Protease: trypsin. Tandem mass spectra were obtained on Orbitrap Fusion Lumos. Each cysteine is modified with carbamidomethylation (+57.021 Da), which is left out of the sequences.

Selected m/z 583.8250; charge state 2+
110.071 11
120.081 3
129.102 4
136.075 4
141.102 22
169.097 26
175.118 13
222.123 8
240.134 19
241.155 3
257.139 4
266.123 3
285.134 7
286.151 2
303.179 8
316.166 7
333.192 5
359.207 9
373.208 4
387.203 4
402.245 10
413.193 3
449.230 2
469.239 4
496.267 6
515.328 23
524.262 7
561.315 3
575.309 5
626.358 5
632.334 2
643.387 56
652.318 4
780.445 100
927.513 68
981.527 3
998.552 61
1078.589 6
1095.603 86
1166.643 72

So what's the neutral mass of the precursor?
1165.635 Da, which is the difference m/z − 1.00728 multiplied by 2.

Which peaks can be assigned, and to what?
175.118 y1, 303.179 y2, 402.245 y3, 515.328 y4, 643.387 y5, 780.445 y6, 927.513 y7, 998.552 y8, 1095.603 y9, 169.097 b2, 240.134 b3, 387.203 b4, 524.262 b5, 652.318 b6, 286.151 y2-NH3, 626.358 y5-NH3, 981.527 y8-NH3, 222.123 b3-H2O, 141.102 a2, 359.207 a4, 496.267 a5, 575.309 precursor-NH3++, 1166.643 precursor, 257.139 internal-FH-CO, 266.123 internal-HQ, 285.134 internal-FH, 316.166 internal-PAF, 413.193 internal-FHQ, 110.071 Imm-H, 120.081 Imm-F

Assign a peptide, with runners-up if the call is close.
APAFHQLVQR
Conf.: 99%

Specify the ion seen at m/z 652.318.
The ion at m/z 652.318 is b6, corresponding to the first 6 residues (APAFHQ), charge 1+.

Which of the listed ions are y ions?
y1, y2, y3, y4, y5, y6, y7, y8 and y9.

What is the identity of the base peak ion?
m/z 780.445 represents y6, namely the last 6 residues (HQLVQR), charge 1+.

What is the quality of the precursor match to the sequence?
Using the theoretical m/z of 583.8251, one obtains an error of -0.2 ppm.